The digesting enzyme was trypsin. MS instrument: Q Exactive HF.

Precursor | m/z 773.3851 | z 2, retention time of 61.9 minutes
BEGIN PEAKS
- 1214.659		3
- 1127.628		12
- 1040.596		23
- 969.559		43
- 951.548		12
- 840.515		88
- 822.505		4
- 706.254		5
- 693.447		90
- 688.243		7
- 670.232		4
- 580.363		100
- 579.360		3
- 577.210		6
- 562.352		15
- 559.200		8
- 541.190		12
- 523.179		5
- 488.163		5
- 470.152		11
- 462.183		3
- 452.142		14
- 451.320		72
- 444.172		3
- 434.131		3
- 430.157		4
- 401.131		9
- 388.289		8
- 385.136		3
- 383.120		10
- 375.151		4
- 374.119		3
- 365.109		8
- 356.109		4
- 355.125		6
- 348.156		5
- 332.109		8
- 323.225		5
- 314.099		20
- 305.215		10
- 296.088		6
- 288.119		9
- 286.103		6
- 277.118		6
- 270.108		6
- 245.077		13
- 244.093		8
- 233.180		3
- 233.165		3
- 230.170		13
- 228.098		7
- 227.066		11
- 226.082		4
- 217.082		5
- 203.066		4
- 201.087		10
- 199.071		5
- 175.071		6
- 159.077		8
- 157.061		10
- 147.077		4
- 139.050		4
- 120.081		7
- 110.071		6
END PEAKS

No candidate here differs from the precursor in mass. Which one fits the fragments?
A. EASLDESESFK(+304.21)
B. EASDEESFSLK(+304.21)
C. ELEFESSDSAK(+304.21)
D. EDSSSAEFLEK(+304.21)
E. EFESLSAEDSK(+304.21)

(D)
Match counts for b and y ions: 3 for A, 3 for B, 1 for C, 12 for D and 2 for E.

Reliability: almost certain, 99%
Peak assignments:
mz,ion
451.320,y1
580.363,y2
693.447,y3
840.515,y4
969.559,y5
1040.596,y6
1127.628,y7
1214.659,y8
245.077,b2
332.109,b3
577.210,b6
706.254,b7
562.352,y2-H2O
822.505,y4-H2O
951.548,y5-H2O
227.066,b2-H2O
314.099,b3-H2O
401.131,b4-H2O
488.163,b5-H2O
559.200,b6-H2O
688.243,b7-H2O
217.082,a2
147.077,int SS-CO
157.061,int SS-H2O
159.077,int SA
175.071,int SS
201.087,int AE
203.066,int DS
270.108,int SAE-H2O
277.118,int EF
288.119,int SAE
348.156,int AEF
375.151,int SSAE
120.081,imm F
305.215,tag ion